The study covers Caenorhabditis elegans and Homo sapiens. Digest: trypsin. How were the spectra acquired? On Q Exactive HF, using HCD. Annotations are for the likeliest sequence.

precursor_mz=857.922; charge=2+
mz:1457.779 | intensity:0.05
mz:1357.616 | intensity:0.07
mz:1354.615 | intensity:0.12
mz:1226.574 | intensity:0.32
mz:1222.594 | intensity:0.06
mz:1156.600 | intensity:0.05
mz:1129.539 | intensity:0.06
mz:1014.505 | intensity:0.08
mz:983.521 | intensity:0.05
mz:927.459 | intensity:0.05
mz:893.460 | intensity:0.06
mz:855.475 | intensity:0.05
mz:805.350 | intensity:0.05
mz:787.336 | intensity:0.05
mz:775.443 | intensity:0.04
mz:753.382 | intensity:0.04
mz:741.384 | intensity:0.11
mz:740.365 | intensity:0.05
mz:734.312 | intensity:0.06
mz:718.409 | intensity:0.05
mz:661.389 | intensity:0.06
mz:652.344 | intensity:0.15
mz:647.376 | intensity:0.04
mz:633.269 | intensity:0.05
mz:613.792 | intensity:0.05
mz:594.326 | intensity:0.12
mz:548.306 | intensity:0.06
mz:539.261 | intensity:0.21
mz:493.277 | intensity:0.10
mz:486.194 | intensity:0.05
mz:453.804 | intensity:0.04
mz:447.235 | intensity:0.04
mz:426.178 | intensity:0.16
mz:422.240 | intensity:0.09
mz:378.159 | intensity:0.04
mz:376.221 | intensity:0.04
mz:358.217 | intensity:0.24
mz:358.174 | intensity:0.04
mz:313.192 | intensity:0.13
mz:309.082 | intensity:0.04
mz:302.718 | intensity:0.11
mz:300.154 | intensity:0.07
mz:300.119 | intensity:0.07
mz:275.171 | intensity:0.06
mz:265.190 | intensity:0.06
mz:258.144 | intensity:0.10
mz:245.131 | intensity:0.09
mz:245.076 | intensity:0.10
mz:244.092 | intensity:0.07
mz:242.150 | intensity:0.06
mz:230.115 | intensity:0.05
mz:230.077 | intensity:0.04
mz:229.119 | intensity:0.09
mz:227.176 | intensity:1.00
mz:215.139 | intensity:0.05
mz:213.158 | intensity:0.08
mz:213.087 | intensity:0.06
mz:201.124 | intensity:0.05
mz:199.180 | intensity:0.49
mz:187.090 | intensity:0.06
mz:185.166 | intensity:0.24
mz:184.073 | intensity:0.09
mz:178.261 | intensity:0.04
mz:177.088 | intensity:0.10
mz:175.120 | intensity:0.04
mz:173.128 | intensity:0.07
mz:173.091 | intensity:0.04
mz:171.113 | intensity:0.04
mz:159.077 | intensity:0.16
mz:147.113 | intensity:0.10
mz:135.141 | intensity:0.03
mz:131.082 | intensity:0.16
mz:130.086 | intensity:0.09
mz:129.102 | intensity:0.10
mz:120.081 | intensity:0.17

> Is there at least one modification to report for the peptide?
No, none.

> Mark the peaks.
F immonium = 120.08; y1-H2O = 129.10; y1-NH3 = 130.09; y1 = 147.11; int TA = 173.09; a2 = 199.18; int PD = 213.09; b2 = 227.18; int LM = 245.13; y2-NH3 = 258.14; y2 = 275.17; int PDS = 300.12; b3 = 358.22; y3 = 422.24; int PDSW = 486.19; y4 = 493.28; y5 = 594.33; y10++ = 613.79; int PDSWF = 633.27; int PDSWFT = 734.31; y6 = 741.38; y7 = 927.46; y8 = 1014.51; y9 = 1129.54; y10 = 1226.57; y11 = 1357.62

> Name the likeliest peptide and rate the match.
{"LLMMPDSWFTAFQK": "confident"}
Likely co-fragmented peptide: VINDNFGIIEGLMTTVHAVTATQK/3 at m/z 858.12, with b2 = 213.16; y3 = 376.22; y5 = 548.31; y6 = 647.38; y7 = 718.41; y14 = 1457.78